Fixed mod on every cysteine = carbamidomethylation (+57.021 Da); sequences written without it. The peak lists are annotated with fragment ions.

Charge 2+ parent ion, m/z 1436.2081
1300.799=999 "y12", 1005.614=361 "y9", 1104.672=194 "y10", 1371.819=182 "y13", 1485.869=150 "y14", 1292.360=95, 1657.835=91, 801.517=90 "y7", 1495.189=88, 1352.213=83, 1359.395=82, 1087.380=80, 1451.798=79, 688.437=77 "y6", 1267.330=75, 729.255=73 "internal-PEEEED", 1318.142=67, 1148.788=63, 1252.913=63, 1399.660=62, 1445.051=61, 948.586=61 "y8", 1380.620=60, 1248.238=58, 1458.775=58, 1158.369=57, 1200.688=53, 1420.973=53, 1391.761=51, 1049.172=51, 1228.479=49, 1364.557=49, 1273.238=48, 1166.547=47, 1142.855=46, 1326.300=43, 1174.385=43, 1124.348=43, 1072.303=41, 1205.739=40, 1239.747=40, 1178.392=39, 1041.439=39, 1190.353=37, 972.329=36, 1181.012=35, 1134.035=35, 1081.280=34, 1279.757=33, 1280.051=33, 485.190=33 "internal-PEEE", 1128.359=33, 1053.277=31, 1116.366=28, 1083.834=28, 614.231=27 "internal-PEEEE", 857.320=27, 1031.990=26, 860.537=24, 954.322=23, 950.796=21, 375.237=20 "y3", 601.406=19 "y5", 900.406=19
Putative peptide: AVPEEEEDQDDENAPVVGFLSLLSLR (confidence 90%)
Modifications: none
Measured neutral mass: 2870.402 Da
Residues the ladder does not order: A1-E12, P15-V16, S24-R26

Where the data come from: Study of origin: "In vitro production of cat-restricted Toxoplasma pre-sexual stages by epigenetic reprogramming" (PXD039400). Organisms in this study: Homo sapiens and Toxoplasma gondii RH. The sample: strain: RH AP2XII-1 mAID / AP2XI-2 mAID; material: infected human foreskin fibroblast cells; genotype: AP2XII-1 and AP2XI-2 conditional double knockdown (auxin-inducible degron); treatment: indole-3-acetic acid (AP2 depletion); time: 48 h; medium: DMEM with 10% fetal bovine serum. Enzyme used for proteolysis: trypsin. Run on Q Exactive HF.